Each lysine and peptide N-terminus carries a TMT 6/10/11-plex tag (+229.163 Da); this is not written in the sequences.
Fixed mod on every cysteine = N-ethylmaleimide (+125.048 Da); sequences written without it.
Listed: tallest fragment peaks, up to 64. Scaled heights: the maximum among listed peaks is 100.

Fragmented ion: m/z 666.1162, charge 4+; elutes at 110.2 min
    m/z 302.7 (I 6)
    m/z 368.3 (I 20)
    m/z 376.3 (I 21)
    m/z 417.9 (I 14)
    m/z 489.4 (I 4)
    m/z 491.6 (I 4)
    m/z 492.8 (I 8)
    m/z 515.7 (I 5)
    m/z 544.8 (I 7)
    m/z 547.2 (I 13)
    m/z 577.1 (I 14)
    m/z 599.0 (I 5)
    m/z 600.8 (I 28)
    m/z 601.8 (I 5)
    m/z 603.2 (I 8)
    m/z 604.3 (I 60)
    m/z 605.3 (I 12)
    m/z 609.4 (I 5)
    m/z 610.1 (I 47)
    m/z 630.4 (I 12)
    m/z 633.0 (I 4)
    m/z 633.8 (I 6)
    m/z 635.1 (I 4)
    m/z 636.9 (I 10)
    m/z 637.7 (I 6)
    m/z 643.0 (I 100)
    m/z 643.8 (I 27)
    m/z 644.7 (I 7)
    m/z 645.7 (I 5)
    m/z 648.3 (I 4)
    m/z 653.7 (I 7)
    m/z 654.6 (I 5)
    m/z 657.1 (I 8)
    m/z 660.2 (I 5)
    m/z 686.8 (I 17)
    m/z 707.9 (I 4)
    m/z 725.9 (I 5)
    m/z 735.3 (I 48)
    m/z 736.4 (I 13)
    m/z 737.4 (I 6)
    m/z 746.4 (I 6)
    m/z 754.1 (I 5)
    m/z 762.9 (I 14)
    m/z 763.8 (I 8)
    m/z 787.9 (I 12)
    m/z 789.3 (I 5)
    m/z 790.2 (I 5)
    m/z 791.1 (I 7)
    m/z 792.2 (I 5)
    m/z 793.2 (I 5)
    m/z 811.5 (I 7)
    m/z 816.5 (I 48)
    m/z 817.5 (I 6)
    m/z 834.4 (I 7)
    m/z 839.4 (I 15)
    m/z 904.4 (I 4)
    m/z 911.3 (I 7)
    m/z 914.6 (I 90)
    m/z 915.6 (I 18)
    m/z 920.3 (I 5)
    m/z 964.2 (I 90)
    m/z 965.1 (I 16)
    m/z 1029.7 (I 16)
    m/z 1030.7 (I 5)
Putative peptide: QLILVGDHCQLGPVVMCK (90%)
Intensity explained: 48%
Cleavages seen: 7 of 17
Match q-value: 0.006
Protein match: Regulator of nonsense transcripts 1 (Upf1, Q9EPU0)
Residues: 662-679
Protein's organism: Mus musculus
Stretches of unproven order: Q1-Q10, P13-V14
Fragment matches: 964.2 is b15^2+; 914.6 is b14^2+; 604.3 is y2; 816.5 is b12^2+; 735.3 is y3; 600.8 is y8^2+; 376.3 is y1; 368.3 is y3^2+; 1029.7 is b16^2+; 417.9 is y4^2+; 736.4 is y3 M+1; 787.9 is b11^2+; 605.3 is y2 M+1; 834.4 is y4

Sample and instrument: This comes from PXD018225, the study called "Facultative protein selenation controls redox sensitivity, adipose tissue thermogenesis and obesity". Source species: Mus musculus. Tissue homogenized with TCEP and iodoacetamide or NEM alkylation, LysC/trypsin digestion, C18 SPE; nanoLC C18 180 min gradient, data-dependent MS/MS on Orbitrap (Fusion/Velos), some experiments with TMT SPS-MS3 quantitation. The proteins underwent trypsin digestion. The instrument in this experiment was LTQ Orbitrap Velos; ions were fragmented by CID. MS2 resolution: low (0.5 m/z tolerance).